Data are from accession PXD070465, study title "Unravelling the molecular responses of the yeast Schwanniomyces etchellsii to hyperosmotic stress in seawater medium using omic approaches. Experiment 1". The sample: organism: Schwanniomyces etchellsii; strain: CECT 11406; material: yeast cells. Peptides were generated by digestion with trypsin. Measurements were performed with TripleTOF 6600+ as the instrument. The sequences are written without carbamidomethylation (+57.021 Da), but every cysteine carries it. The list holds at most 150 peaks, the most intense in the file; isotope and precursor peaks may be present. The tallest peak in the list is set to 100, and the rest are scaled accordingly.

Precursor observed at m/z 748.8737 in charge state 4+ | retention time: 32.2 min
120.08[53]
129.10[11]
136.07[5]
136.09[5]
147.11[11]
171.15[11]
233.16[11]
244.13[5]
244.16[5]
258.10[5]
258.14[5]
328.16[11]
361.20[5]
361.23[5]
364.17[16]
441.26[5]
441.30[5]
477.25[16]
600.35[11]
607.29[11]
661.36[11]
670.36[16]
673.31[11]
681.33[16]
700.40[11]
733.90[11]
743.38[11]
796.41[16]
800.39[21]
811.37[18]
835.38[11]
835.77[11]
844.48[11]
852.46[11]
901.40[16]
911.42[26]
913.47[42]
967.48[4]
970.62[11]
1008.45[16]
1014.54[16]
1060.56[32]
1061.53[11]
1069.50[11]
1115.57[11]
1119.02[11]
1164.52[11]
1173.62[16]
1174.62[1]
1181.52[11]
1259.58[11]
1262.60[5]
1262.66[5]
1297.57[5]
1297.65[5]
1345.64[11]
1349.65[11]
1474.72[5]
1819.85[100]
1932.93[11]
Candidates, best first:
* AKQENVSGVFLPTFESHINEEINDFK | highly likely, 90%
Modified residues: none
Calculated monoisotopic mass: 2991.4614 Da
Backbone bonds with an ion: 9 of 25
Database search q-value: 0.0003
Residues whose order the peaks leave open: A1-V6, S7-V9, P12-T13, F14-E15, S16-I18, N19-E20, E21-F25
Peak identities: [(120.08, "imm(F)"), (129.10, "y1-18"), (147.11, "y1"), (607.29, "y15(3+)"), (670.36, "b6"), (673.31, "y11(2+)"), (743.38, "b20(3+)"), (811.37, "y13(2+)"), (913.47, "b9"), (1008.45, "y8"), (1060.56, "b10"), (1173.62, "b11"), (1174.62, "b11 M+1"), (1345.64, "y11"), (1819.85, "y15"), (1932.93, "y16")]